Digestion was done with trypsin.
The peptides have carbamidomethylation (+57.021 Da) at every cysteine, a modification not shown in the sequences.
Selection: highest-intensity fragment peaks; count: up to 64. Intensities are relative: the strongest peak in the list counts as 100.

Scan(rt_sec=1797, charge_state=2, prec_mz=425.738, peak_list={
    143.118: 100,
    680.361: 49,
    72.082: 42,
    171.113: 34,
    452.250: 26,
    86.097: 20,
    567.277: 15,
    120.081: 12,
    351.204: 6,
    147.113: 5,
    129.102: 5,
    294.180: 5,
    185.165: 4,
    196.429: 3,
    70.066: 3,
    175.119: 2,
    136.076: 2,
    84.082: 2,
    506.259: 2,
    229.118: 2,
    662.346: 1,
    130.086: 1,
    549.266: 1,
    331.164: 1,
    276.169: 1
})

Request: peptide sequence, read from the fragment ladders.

The precursor ion at m/z 425.738 carries charge 2+, so its neutral mass is 849.461 Da.

y ions, from the C-terminus, starting at water plus a proton (19.018):
y1 147.113: +128.095 = K
y2 294.180: +147.067 = F
y3 351.204: +57.024 = G
y4 452.250: +101.046 = T
y5 567.277: +115.027 = D
y6 680.361: +113.084 = L/I
Going from the last y ion to the whole peptide (MH+): 170.11 = possibly A + V, or G + L/I (order not shown)

These singly charged ions give only part of the sequence: [170.11]LDTGFK. I and L are not distinguished.

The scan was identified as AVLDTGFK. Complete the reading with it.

AV accounts for the 170.11 gap (calc. 170.106).
Its calculated mass is 849.460 Da, and the precursor gives 849.461.

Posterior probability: 99%
Assignments: 72.082 Imm-V; 84.082 Imm-K-NH3; 86.097 Imm-L/I; 120.081 Imm-F; 129.102 y1-H2O; 130.086 y1-NH3; 143.118 a2; 147.113 y1; 171.113 b2; 229.118 LD internal; 276.169 y2-H2O; 294.180 y2; 351.204 y3; 452.250 y4; 549.266 y5-H2O; 567.277 y5; 662.346 y6-H2O; 680.361 y6